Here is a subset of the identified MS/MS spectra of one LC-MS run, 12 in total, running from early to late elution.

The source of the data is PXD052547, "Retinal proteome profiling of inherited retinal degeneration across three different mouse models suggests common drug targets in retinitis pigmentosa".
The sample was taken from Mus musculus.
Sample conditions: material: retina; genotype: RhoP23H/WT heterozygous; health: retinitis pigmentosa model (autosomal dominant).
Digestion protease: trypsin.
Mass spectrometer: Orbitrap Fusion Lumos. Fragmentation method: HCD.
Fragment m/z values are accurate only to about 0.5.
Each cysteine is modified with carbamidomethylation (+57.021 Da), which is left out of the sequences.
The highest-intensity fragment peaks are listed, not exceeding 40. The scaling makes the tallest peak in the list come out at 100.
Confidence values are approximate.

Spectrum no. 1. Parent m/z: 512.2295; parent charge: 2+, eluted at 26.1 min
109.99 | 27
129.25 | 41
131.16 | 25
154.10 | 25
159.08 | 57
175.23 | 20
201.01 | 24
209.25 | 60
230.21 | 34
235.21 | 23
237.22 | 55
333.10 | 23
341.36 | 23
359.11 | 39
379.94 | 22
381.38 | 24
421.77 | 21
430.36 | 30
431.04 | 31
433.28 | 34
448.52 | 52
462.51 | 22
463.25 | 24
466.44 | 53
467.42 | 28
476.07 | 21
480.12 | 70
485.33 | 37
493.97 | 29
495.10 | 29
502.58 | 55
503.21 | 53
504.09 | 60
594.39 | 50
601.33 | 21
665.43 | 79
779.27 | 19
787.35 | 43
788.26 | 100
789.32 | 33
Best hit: SAAEAQGM[Oxidation]SR (almost certain, 99%)
Calculated mass: 1022.4451 Da; Order not fixed by the main ion series: S1-A2, G7-S9
Interpreted peaks: 665.43 y6 | 159.08 b2 | 466.44 y4 | 503.21 prec-H2O^2+ | 594.39 y5 | 359.11 b4 | 433.28 y8^2+ | 230.21 b3 | 430.36 b5 | 131.16 a2 | 341.36 b4-H2O | 175.23 y1

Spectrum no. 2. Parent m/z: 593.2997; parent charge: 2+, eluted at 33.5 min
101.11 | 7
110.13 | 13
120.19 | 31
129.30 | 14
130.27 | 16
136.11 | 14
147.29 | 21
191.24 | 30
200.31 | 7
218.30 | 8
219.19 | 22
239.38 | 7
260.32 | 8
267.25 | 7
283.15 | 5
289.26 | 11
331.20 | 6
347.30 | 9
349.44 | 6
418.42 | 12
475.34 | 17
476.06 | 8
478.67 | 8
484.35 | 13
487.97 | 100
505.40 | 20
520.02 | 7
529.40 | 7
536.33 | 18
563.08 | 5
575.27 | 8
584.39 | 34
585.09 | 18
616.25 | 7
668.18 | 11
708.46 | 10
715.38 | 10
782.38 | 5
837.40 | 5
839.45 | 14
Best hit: NPHEGYEVLK (almost certain, 99%)
Calculated mass: 1184.5826 Da; Order not fixed by the main ion series: G5-V8
Interpreted peaks: 487.97 y8^2+ | 584.39 prec-H2O^2+ | 147.29 y1 | 536.33 y9^2+ | 130.27 y1-NH3 | 129.30 y1-H2O | 136.11 imm Y | 110.13 imm H | 708.46 y6 | 260.32 y2 | 349.44 b3 | 331.20 b3-H2O | 837.40 y7

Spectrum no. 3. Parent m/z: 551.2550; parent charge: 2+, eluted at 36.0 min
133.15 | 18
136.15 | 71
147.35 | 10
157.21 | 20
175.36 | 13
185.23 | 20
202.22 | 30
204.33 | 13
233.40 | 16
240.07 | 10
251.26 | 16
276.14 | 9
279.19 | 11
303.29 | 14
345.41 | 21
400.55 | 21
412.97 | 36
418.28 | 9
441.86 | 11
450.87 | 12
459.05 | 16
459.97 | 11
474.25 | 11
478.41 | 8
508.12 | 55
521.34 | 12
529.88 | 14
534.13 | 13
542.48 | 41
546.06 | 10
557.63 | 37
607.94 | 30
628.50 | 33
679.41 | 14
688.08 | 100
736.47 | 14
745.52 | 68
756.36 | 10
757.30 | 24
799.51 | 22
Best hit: SPCEAPDGLR (almost certain, 99%)
Calculated mass: 1100.4921 Da; Order not fixed by the main ion series: C3-E4, P6-D7, G8-L9
Interpreted peaks: 508.12 y9^2+ | 542.48 prec-H2O^2+ | 557.63 y5 | 628.50 y6 | 757.30 b7 or y7 | 345.41 y3 | 185.23 b2 | 157.21 a2 or y1-H2O | 175.36 y1 | 474.25 b4

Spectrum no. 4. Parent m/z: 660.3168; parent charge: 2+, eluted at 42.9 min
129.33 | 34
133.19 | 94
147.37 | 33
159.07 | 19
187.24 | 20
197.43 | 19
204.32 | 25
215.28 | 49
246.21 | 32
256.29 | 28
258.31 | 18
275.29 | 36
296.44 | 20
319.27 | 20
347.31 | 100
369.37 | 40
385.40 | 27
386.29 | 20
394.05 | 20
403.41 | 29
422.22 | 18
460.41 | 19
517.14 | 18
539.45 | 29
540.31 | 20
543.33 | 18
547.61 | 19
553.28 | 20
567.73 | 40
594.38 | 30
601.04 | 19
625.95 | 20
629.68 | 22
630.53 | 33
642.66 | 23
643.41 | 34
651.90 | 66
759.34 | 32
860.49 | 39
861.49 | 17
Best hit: DACITENLQQK (almost certain, 99%)
Calculated mass: 1318.6187 Da; Order not fixed by the main ion series: D1-A2, T5-E6, N7-L8
Interpreted peaks: 347.31 b3 | 567.73 y9^2+ | 860.49 y7 | 275.29 y2 | 129.33 y1-H2O | 147.37 y1 | 630.53 y5 | 403.41 y3 | 385.40 y3-H2O | 319.27 a3 | 187.24 b2 | 460.41 b4 | 543.33 b5-H2O | 258.31 y2-NH3 | 861.49 y7 13C

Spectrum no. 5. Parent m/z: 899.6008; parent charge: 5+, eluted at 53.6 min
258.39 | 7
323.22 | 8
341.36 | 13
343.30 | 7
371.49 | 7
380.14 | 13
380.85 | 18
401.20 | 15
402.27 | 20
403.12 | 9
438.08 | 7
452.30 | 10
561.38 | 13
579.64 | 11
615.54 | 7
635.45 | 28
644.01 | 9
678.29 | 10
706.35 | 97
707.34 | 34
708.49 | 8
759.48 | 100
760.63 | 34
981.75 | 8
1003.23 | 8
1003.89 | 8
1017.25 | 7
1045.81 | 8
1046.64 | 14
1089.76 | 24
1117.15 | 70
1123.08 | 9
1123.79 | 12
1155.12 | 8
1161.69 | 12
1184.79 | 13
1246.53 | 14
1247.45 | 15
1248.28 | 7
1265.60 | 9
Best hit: RADYEAPPQEAGVQCSCQHHAVWEEAQETLAADPTCPER (highly likely, 90%)
Calculated mass: 4492.9495 Da; Order not fixed by the main ion series: R1-D3, Y4-E5, P8-E10, G12-H20, A21-A26, Q27-A32, P34-T35, P37-R39
Interpreted peaks: 759.48 y6 | 706.35 b6 | 707.34 b6 13C | 760.63 y6 13C | 635.45 b5 | 1089.76 y28^3+ | 402.27 b7^2+ | 401.20 y3 | 561.38 y4 | 1161.69 b20^2+ | 579.64 b10^2+ | 1003.23 b26^3+ | 343.30 b3 | 438.08 y7^2+

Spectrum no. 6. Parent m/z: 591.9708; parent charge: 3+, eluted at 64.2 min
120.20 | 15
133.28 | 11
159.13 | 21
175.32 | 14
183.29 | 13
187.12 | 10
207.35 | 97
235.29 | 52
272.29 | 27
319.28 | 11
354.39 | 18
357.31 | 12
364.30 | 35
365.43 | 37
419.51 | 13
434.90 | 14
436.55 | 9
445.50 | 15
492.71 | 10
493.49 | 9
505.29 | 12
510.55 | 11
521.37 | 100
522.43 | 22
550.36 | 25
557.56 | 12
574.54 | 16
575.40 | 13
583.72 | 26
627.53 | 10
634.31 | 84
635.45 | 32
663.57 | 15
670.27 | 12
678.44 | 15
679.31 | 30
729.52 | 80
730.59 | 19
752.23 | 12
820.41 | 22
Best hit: SALFPAANICPQESLR (highly likely, 90%)
Calculated mass: 1772.8880 Da; Order not fixed by the main ion series: S1-A2, P5-I9, P11-L15
Interpreted peaks: 729.52 y6 | 365.43 y6^2+ | 272.29 b3 | 159.13 b2 | 730.59 y6 13C | 120.20 imm F | 445.50 y7^2+ | 678.44 y12^2+ | 175.32 y1 | 419.51 b4 | 357.31 y3-H2O | 752.23 y13^2+

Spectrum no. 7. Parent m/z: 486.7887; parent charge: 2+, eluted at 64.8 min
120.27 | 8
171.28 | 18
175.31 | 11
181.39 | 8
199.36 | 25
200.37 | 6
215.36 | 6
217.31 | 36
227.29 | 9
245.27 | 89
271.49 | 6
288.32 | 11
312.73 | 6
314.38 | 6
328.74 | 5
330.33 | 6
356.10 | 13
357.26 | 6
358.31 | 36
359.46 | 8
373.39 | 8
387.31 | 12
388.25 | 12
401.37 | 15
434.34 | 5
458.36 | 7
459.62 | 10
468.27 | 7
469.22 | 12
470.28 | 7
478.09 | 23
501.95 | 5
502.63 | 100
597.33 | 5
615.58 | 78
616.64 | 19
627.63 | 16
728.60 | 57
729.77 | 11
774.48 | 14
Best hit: DELLTIIR (almost certain, 99%)
Calculated mass: 971.5651 Da; Order not fixed by the main ion series: D1-E2
Interpreted peaks: 502.63 y4 | 245.27 b2 | 615.58 y5 | 728.60 y6 | 217.31 a2 | 358.31 b3 | 478.09 prec-H2O^2+ | 616.64 y5 13C | 401.37 y3 | 356.10 y6-H2O^2+ | 175.31 y1 | 288.32 y2 | 729.77 y6 13C | 227.29 b2-H2O | 359.46 b3 13C | 330.33 a3

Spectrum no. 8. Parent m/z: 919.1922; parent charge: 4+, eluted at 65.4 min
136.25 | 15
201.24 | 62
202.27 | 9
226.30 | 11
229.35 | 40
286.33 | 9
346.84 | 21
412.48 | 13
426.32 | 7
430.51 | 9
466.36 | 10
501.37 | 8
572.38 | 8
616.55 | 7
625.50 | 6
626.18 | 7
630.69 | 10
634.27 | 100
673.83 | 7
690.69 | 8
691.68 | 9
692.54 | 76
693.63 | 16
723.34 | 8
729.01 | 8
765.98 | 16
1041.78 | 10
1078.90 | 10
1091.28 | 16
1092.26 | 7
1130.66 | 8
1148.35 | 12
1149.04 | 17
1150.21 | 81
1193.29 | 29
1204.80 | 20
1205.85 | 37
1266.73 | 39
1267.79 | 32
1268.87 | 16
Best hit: VEGGTWAVYERPNFSGHMYILPQGEYPEYQR (highly likely, 90%)
Calculated mass: 3672.7096 Da; Order not fixed by the main ion series: V1-E2, G4-I20, P22-Q23, G24-Y26, P27-E28, Y29-R31
Interpreted peaks: 634.27 y10^2+ | 692.54 y5 | 201.24 a2 | 229.35 b2 | 1266.73 y10 | 1267.79 y10 13C | 346.84 y5^2+ | 1204.80 b21^2+ or y20-H2O^2+ | 693.63 y5 13C | 765.98 b20^3+ | 136.25 imm Y | 1148.35 b20^2+ | 466.36 y3 | 1041.78 y8 | 286.33 b3 | 1130.66 y28^3+ | 690.69 y11^2+ | 426.32 b5-H2O

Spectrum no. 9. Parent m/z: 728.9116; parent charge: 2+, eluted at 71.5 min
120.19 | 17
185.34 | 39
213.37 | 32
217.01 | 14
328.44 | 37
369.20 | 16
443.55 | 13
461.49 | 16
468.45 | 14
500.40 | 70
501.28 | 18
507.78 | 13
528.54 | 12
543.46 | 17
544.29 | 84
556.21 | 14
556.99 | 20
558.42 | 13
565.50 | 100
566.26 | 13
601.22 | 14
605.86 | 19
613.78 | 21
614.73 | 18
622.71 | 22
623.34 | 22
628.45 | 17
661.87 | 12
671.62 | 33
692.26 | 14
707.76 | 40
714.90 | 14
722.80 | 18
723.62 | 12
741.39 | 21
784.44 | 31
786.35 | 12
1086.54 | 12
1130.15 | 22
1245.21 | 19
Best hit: WQKTGNAVRAIGR (highly likely, 90%)
Calculated mass: 1455.8059 Da; Order not fixed by the main ion series: W1-K3, N6-A7, V8-A10, I11-R13
Interpreted peaks: 544.29 b4 | 671.62 y6 | 556.99 b10^2+ | 601.22 b5 | 507.78 y10^2+ | 786.35 b7

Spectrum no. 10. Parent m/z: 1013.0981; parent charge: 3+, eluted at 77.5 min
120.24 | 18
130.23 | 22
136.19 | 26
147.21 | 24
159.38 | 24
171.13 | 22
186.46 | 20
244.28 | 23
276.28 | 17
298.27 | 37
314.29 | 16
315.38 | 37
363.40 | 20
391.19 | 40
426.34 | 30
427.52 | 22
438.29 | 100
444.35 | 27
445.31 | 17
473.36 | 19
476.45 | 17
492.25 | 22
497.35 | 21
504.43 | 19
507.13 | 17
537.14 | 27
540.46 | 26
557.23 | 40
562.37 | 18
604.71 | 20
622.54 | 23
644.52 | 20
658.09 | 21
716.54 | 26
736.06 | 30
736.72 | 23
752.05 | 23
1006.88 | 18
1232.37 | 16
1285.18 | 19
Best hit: QWEICDDYPSLQAM[Oxidation]GWFNNEVGSM[Oxidation]K (highly likely, 90%)
Calculated mass: 3036.2728 Da; Order not fixed by the main ion series: Q1-W2, C5-Q12, M14-E20, G22-M24
Interpreted peaks: 438.29 y4 | 557.23 b4 | 315.38 b2 | 298.27 b2-NH3 | 426.34 b3-H2O | 444.35 b3 | 537.14 y5 | 136.19 imm Y | 540.46 b4-NH3 | 716.54 y12^2+ | 147.21 y1 | 159.38 imm W | 752.05 y13^2+ | 130.23 y1-NH3 | 120.24 imm F | 276.28 y2-H2O

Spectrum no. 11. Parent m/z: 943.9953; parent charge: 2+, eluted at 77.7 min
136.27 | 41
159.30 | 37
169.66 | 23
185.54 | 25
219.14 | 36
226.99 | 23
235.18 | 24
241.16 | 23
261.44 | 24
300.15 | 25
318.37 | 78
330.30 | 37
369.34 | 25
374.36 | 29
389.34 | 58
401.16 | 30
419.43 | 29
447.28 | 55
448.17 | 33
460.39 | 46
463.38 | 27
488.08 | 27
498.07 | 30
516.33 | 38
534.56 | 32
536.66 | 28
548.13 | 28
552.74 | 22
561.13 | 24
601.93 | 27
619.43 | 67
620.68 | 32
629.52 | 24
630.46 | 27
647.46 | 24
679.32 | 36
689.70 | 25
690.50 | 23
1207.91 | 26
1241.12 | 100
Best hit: FLWSLPVAPAACEALNK (highly likely, 90%)
Calculated mass: 1885.9760 Da; Order not fixed by the main ion series: F1-W3, P6-A14, L15-K17
Interpreted peaks: 1241.12 y12 | 619.43 a5 | 447.28 b3 | 516.33 b4-H2O | 159.30 imm W | 534.56 b4 | 374.36 y3 | 419.43 a3 | 629.52 b5-H2O | 261.44 y2 or b2 | 647.46 b5

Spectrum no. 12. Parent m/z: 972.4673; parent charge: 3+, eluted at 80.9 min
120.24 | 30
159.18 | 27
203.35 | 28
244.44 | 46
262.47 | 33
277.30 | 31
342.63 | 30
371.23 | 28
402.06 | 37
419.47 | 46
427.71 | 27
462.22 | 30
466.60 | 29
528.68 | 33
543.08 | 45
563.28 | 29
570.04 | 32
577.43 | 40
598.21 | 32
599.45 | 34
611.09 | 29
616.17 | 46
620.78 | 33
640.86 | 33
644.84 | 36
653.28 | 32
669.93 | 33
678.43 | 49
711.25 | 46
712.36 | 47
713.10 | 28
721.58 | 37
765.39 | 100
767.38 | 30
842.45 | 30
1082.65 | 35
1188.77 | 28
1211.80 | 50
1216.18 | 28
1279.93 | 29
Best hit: EFLQGATITEASAGNDDIFGLSTDSLSR (highly likely, 90%)
Calculated mass: 2914.3832 Da; Order not fixed by the main ion series: E1-F2, L3-I18, F19-L21, S25-L26, S27-R28
Interpreted peaks: 765.39 y7 | 678.43 y6 | 577.43 y5 | 1082.65 y10 | 262.47 y2 | 277.30 b2 | 120.24 imm F | 462.22 y4 | 842.45 b8-H2O